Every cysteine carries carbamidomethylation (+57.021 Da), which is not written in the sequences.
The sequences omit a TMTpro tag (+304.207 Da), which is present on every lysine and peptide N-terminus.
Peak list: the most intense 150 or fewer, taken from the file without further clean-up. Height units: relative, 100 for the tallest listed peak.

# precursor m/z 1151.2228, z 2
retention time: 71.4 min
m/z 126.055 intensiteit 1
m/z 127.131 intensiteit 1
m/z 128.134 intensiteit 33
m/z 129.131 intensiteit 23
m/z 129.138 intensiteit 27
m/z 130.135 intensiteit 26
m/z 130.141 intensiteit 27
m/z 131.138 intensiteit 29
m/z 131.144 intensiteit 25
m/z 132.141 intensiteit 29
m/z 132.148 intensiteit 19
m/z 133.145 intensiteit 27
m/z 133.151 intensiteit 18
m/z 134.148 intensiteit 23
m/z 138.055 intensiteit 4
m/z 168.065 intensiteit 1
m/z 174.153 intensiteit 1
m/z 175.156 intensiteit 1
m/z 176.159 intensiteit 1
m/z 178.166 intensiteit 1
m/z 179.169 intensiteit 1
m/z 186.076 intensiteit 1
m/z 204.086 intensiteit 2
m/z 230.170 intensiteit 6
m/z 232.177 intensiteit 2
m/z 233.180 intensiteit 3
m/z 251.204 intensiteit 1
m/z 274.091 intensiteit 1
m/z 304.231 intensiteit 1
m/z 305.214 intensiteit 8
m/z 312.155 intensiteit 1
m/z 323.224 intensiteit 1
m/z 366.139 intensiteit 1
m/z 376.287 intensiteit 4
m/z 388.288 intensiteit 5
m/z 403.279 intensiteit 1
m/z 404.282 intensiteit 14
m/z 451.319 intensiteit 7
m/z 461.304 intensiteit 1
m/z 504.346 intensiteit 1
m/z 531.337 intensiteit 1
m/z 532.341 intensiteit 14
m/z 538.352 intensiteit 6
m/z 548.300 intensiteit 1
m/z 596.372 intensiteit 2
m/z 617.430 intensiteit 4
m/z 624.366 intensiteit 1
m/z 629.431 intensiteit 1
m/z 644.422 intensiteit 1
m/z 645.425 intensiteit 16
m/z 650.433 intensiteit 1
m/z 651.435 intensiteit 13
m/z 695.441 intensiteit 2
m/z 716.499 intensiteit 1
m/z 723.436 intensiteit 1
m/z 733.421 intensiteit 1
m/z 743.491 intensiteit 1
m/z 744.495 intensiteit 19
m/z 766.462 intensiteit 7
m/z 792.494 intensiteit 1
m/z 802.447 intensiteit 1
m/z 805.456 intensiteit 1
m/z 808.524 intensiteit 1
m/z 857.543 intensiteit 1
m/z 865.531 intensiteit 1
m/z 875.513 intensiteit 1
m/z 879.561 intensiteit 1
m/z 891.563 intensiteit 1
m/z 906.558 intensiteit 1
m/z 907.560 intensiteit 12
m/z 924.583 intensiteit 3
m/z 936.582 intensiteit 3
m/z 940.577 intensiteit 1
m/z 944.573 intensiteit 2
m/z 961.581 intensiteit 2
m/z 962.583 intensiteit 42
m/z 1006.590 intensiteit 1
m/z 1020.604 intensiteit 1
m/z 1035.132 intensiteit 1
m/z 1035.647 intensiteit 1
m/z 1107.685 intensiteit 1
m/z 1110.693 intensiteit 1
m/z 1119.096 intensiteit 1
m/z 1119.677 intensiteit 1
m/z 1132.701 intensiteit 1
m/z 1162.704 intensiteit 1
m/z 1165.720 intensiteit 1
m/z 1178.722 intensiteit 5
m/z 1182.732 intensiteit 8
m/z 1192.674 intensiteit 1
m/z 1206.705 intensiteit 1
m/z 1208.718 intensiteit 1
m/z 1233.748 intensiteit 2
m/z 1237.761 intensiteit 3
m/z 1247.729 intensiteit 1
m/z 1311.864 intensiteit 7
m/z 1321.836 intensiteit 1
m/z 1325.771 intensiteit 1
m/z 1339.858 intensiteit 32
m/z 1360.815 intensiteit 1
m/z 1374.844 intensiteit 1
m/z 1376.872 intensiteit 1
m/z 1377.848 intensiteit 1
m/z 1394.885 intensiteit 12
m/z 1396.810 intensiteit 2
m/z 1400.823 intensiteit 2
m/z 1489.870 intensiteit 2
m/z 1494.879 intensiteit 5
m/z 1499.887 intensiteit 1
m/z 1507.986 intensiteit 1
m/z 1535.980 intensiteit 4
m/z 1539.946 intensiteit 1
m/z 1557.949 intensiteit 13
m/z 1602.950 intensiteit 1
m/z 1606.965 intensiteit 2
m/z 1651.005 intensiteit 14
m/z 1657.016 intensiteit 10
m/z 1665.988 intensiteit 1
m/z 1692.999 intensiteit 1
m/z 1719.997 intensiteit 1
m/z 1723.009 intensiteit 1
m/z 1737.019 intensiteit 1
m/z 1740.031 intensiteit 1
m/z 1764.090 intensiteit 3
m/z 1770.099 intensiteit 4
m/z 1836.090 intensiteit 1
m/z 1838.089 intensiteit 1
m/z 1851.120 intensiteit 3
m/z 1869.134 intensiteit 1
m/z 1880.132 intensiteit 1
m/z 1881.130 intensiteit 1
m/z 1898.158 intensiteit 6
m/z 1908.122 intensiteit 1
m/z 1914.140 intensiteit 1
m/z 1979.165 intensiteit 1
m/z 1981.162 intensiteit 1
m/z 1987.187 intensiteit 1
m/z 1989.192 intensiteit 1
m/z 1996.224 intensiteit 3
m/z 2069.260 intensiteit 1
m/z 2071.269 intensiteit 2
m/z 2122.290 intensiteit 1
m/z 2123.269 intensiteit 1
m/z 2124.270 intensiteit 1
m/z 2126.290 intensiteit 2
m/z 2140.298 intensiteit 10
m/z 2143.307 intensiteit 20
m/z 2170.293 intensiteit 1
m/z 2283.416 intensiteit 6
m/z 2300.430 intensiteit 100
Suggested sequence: VQIVYKPVDLSK
Certainty: firm, 99%
Formula: C89[13C]21H184N18[15N]6O27
Intensity explained: 70%
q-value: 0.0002
Residues the ladder does not order: none
Ions assigned:
* 451.319 = y_1
* 538.352 = y_2
* 651.435 = y_3
* 766.462 = y_4
* 865.531 = y_5
* 962.583 = y_6
* 1394.885 = y_7
* 1557.949 = y_8
* 1657.016 = y_9
* 1770.099 = y_10
* 1898.158 = y_11
* 404.282 = b_1
* 532.341 = b_2
* 645.425 = b_3
* 744.495 = b_4
* 907.560 = b_5
* 1339.858 = b_6
* 1535.980 = b_8
* 1651.005 = b_9
* 1764.090 = b_10
* 1851.120 = b_11
* 944.573 = y_6-H2O
* 1376.872 = y_7-H2O
* 1377.848 = y_7-NH3
* 1539.946 = y_8-H2O
* 940.577 = y_11-H2O++
* 1321.836 = b_6-H2O
* 376.287 = a_1
* 504.346 = a_2
* 617.430 = a_3
* 716.499 = a_4
* 879.561 = a_5
* 1311.864 = a_6
* 1507.986 = a_8
* 312.155 = PVD internal
* 596.372 = YK internal
* 629.431 = KPV internal
* 695.441 = VYK internal
* 792.494 = VYKP internal
* 808.524 = IVYK internal
* 305.214 = tag ion
* 127.131 = reporter
* 128.134 = reporter
* 129.131 = reporter
* 129.138 = reporter
* 130.135 = reporter
* 130.141 = reporter
* 131.138 = reporter
* 131.144 = reporter
* 132.141 = reporter
* 132.148 = reporter
* 133.145 = reporter
* 133.151 = reporter
* 134.148 = reporter

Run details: The specimen is from Rattus norvegicus. The sample: material: hippocampus; time: aged (70 weeks old at start); tmt mix: ethanol gavage and water gavage rats; fraction: 20. The proteins were cleaved with trypsin. Recorded on Q Exactive HF.